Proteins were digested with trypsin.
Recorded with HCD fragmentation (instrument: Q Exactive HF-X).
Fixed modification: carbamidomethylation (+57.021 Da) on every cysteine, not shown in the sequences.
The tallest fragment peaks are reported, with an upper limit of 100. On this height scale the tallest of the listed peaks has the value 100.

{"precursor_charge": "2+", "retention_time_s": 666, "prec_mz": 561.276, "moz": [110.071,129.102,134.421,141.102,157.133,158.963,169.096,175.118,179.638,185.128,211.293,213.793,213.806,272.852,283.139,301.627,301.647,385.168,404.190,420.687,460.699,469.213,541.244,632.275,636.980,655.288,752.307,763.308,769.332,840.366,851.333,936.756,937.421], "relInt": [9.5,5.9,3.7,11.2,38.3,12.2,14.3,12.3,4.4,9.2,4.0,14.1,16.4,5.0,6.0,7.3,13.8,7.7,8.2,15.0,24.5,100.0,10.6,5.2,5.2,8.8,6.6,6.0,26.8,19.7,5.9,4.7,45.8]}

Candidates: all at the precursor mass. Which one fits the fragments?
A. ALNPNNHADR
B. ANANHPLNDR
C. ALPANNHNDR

Answer C: ALPANNHNDR.

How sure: high
Peak assignments: 110.07 (imm H), 141.10 (internal PA-CO), 157.13 (a2), 169.10 (internal PA), 175.12 (y1), 185.13 (b2), 283.14 (internal PAN), 385.17 (y6^2), 404.19 (y3), 420.69 (y7^2), 460.70 (y8-NH3^2), 469.21 (y8^2), 541.24 (y4), 655.29 (y5), 752.31 (y6-NH3), 769.33 (y6), 840.37 (y7), 937.42 (y8)